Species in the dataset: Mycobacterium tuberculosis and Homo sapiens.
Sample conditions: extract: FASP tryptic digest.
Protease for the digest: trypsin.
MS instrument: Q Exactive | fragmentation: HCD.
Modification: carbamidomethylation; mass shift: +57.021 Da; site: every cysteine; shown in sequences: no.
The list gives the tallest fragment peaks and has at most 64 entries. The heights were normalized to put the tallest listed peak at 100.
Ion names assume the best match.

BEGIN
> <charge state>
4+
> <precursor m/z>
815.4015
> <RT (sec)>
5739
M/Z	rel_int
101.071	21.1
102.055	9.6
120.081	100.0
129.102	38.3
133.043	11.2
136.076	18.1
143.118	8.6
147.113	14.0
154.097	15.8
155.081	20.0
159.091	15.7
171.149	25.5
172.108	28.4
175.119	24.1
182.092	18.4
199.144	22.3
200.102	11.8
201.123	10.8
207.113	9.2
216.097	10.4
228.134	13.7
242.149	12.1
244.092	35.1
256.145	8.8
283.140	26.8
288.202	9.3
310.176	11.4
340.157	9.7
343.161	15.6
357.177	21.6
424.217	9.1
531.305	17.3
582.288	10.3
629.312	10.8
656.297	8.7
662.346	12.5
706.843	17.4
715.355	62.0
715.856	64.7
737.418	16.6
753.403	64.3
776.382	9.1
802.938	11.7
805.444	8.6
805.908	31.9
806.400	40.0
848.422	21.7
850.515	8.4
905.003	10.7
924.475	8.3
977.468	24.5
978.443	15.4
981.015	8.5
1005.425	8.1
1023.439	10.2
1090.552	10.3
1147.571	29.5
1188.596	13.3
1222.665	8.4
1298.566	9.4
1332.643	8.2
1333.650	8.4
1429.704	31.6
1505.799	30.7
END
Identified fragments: 120.081 F immonium | 753.403 y12++ | 129.102 y1-H2O+ | 1505.799 y12+ | 357.177 int. INE | 101.071 Q immonium | 136.076 Y immonium | 737.418 y6+ | 159.091 W immonium | 343.161 int. NEV | 147.113 y1+ | 802.938 y13++ | 310.176 y2+ | 133.043 C(cam) immonium | 629.312 b5+ | 1023.439 b8+ | 102.055 E immonium | 1298.566 b10+ | 776.382 b6+ | 424.217 y3+ | 981.015 y16++ | 1222.665 y10+ | 924.475 y15++ | 1005.425 b8-H2O+
Peptide call: LKEEEFCSFQINEVPWEDKISILNYK (very strong)
Modifications: only the fixed ones
Share of listed intensity explained: 38%
Cleavages seen: 12 of 25
Source protein: Cystatin-D (CST5, P28325)
Order taken from the database: L1-E5, C7-S8, F9-Q10, N12-E13, P15-W16, E17-I20, S21-L23